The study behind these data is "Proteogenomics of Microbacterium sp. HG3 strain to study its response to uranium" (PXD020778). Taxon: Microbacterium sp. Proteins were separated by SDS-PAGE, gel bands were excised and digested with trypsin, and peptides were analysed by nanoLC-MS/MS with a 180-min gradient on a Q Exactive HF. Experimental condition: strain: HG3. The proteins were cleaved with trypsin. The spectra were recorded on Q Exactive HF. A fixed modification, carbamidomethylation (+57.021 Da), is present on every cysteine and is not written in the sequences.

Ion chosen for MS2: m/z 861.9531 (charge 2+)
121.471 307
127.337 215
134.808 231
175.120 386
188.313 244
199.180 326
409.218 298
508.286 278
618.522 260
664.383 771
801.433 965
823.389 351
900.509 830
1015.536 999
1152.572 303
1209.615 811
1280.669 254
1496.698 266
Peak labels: 175.120 y1 +R, 409.218 y3 +AY, 508.286 y4 +V, 664.383 y6 +GV, 801.433 y7 +H, 900.509 y8 +V, 1015.536 y9 +D, 1152.572 y10 +H, 1209.615 y11 +G, 1280.669 y12 +A, 1496.698 y14 +SE, 823.389 b8, 199.180 a2
Peptide call: LLSEAGHDVHGVVAYR
Confidence: confident, 99%
Modified residues: none
Chemical formula: C76H119N23O23
Calculated monoisotopic mass: 1721.8849 Da
Mass error: +3.9 ppm
Intensity explained: 84%
Bond coverage: 11 of 15
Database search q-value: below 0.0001